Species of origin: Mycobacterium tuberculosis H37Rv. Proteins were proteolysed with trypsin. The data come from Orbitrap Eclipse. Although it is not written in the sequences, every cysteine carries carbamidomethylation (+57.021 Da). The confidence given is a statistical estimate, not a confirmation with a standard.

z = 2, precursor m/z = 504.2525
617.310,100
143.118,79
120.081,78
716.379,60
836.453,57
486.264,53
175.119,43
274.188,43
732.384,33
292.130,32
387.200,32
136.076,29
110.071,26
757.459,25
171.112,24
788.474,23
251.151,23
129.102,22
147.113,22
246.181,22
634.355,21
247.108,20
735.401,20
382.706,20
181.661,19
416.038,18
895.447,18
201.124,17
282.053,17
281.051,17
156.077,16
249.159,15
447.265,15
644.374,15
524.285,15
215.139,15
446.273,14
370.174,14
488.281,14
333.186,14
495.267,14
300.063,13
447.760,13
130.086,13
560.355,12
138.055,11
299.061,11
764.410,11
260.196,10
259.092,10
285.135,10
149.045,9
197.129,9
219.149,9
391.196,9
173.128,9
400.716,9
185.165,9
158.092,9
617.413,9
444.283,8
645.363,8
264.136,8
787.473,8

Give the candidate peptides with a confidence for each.
#1 SGFVMVPDR, 99%

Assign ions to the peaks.
120.081  immonium F
158.092  y(1)-NH3
175.119  y(1)
264.136  a(3)
292.130  b(3)
370.174  y(3)-NH3
387.200  y(3)
391.196  b(4)
486.264  y(4)
617.310  y(5)
716.379  y(6)

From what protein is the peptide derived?
Possible penicillin-binding protein (Rv1730c, P71988), residues 362 to 370.

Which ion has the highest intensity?
Ion: y(5). m/z: 617.310. Corresponds to the last 5 residues (MVPDR), charge 1+.

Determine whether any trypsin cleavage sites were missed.
None present.

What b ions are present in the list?
b3 and b4.